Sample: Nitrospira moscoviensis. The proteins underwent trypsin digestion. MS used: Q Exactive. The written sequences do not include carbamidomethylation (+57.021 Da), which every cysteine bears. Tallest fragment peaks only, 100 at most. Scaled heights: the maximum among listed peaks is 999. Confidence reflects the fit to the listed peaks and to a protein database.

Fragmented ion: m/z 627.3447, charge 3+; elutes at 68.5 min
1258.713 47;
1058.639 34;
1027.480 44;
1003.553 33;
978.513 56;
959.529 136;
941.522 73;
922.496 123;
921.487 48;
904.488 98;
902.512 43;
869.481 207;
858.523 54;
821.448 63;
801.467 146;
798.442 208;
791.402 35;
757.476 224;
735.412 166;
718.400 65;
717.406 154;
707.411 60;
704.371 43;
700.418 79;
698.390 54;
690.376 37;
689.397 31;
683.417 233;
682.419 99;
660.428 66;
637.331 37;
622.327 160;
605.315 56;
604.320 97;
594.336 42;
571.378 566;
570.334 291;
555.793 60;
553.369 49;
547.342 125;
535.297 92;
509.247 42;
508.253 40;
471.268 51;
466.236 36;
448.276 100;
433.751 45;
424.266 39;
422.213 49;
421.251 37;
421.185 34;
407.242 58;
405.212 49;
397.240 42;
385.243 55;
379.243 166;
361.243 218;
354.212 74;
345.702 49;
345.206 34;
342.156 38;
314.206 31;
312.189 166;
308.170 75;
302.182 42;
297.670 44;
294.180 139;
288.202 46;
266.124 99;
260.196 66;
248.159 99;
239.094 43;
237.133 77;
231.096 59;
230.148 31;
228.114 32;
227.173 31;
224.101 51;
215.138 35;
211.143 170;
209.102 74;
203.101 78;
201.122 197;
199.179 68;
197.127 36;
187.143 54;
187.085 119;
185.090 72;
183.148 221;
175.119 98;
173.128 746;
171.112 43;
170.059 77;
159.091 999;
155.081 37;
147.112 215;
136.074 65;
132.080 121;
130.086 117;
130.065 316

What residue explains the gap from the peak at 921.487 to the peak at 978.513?
Between the peaks lies a gap of 57.026, matching glycine (G), for which the residue mass is 57.021.

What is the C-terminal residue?
Lysine, K.

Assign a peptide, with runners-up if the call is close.
LGVHQSLWGTTEPLTLK
Confidence: 99%

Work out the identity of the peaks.
- 159.09: imm W
- 571.38: y5
- 361.24: y3
- 147.11: y1
- 735.41: b7
- 312.19: internal-PLT
- 379.24: a4
- 622.33: b6
- 717.41: b7-18
- 801.47: y7
- 294.18: internal-PLT-18
- 959.53: y9
- 130.09: y1-17
- 682.42: y6-18
- 604.32: b6-18
- 535.30: b5
- 700.42: y6
- 941.52: y9-18
- 260.20: y2
- 707.41: a7
- 407.24: b4
- 978.51: b9
- 471.27: y9-18^2
- 553.37: y5-18
- 422.21: internal-GVHQ
- 921.49: b8
- 1258.71: y11
- 171.11: b2
- 902.51: y8
- 594.34: a6
- 466.24: internal-HQSL
Probably mixed in: SLIAVHAETVTPIVSLTK/3 at m/z 627.03, with b2 201.12, y2 248.16, b3 314.21, b4 385.24, y4 448.28, y5 547.34, y6 660.43, y7 757.48, b8 821.45, y8 858.52, b9 922.50, y10 1058.64